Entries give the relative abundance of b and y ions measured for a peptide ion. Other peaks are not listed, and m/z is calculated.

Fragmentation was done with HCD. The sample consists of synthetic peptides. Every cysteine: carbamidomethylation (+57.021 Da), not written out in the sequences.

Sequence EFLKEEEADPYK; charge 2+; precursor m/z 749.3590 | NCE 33
1) (147.113 221) "y1"
2) (277.118 362) "b2"
3) (310.176 200) "y2"
4) (390.202 46) "b3"
5) (407.229 999) "y3"
6) (426.193 6) "y7++"
7) (453.216 3) "b7++"
8) (518.297 23) "b4"
9) (522.256 65) "y4"
10) (546.248 22) "b9++"
11) (554.761 110) "y9++"
12) (593.293 74) "y5"
13) (594.775 3) "b10++"
14) (611.304 100) "y10++"
15) (647.340 64) "b5"
16) (684.838 43) "y11++"
17) (722.336 65) "y6"
18) (776.383 36) "b6"
19) (851.378 131) "y7"
20) (905.425 23) "b7"
21) (976.462 19) "b8"
22) (980.421 291) "y8"
23) (1091.489 129) "b9"
24) (1108.516 178) "y9"
25) (1188.542 4) "b10"
26) (1221.600 69) "y10"
27) (1351.605 13) "b11"

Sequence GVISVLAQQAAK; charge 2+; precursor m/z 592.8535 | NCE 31
1) (147.113 288) "y1"
2) (157.097 190) "b2"
3) (218.150 69) "y2"
4) (270.181 204) "b3"
5) (289.187 81) "y3"
6) (357.213 135) "b4"
7) (365.216 44) "y7++"
8) (417.246 98) "y4"
9) (456.282 52) "b5"
10) (545.304 162) "y5"
11) (616.341 713) "y6"
12) (729.425 999) "y7"
13) (828.494 236) "y8"
14) (915.526 695) "y9"
15) (1028.610 181) "y10"

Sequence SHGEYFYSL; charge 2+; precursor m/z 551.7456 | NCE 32
1) (110.071 64) "immonium H"
2) (132.102 494) "y1"
3) (219.134 880) "y2"
4) (225.098 298) "b2"
5) (282.120 89) "b3"
6) (361.151 14) "b6++"
7) (382.197 27) "y3"
8) (411.162 275) "b4"
9) (486.198 12) "b8++"
10) (574.226 508) "b5"
11) (721.294 999) "b6"
12) (884.357 302) "b7"
13) (971.389 76) "b8"